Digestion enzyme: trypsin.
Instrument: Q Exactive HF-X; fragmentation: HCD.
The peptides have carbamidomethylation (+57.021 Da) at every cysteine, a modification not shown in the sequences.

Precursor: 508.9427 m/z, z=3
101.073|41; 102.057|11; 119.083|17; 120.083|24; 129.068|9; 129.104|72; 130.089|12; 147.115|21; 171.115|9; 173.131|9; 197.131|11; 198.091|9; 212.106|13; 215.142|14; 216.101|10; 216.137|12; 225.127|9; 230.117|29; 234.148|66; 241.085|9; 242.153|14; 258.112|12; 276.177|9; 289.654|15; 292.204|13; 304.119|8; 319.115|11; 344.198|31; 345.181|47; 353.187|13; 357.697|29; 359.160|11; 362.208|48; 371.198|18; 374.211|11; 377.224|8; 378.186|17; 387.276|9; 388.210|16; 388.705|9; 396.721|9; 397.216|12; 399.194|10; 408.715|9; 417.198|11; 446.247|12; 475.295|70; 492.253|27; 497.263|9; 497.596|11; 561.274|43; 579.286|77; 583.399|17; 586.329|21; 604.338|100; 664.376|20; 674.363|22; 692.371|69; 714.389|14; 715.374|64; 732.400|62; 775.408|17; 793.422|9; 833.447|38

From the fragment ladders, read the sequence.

With a charge of 3+, the precursor at m/z 508.9427 amounts to 1523.806 Da as a neutral molecule.

y series, read from the C-terminus, starting from water plus a proton (19.018):
y1 147.115: +128.097 = K
y2 234.148: +87.033 = S
y3 362.208: +128.060 = Q
y4 475.295: +113.087 = L/I
y5 604.338: +129.043 = E
y6 732.400: +128.062 = Q
y7 833.447: +101.047 = T
Step from the final y ion to the whole peptide (MH+): 691.37 = unidentified residues

The b ladder begins at 1.007 (a proton) and is read from the N-terminus:
b2 276.177: +275.170 = a gap (could be F + K, in either order)
b3 377.224: +101.047 = T
b4 492.253: +115.029 = D
b5 579.286: +87.033 = S
b6 692.371: +113.085 = L/I
b7 793.422: +101.051 = T

So far the sequence reads (275.170 Da)TDSLTQELQSK, with masses in place of the unread parts. Leu and Ile weigh the same, so both are written L.

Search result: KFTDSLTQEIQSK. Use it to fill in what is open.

275.170 Da is KF, whose residues add up to 275.163.
Calculated mass 1523.783 Da; observed 1523.806 Da.

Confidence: 0.99
Matched peaks:
* 101.073 = Q immonium
* 102.057 = E immonium
* 120.083 = F immonium
* 129.104 = y1-H2O
* 130.089 = y1-NH3
* 147.115 = y1
* 197.131 = int. LT-H2O
* 198.091 = int. QS-H2O
* 212.106 = int. TQ-H2O
* 215.142 = int. LT
* 216.101 = int. QS
* 216.137 = y2-H2O
* 230.117 = int. TQ
* 234.148 = y2
* 242.153 = int. IQ
* 258.112 = int. QE
* 276.177 = b2
* 304.119 = int. TDS
* 344.198 = y3-H2O
* 345.181 = y3-NH3
* 353.187 = int. QEI-H2O
* 357.697 = y6-H2O 2+
* 359.160 = int. TQE
* 362.208 = y3
* 371.198 = int. QEI
* 377.224 = b3
* 388.210 = b7-H2O 2+
* 388.705 = b7-NH3 2+
* 397.216 = b7 2+
* 408.715 = y7-NH3 2+
* 475.295 = y4
* 492.253 = b4
* 561.274 = b5-H2O
* 579.286 = b5
* 586.329 = y5-H2O
* 604.338 = y5
* 664.376 = a6
* 674.363 = b6-H2O
* 692.371 = b6
* 714.389 = y6-H2O
* 715.374 = y6-NH3
* 732.400 = y6
* 775.408 = b7-H2O
* 793.422 = b7
* 833.447 = y7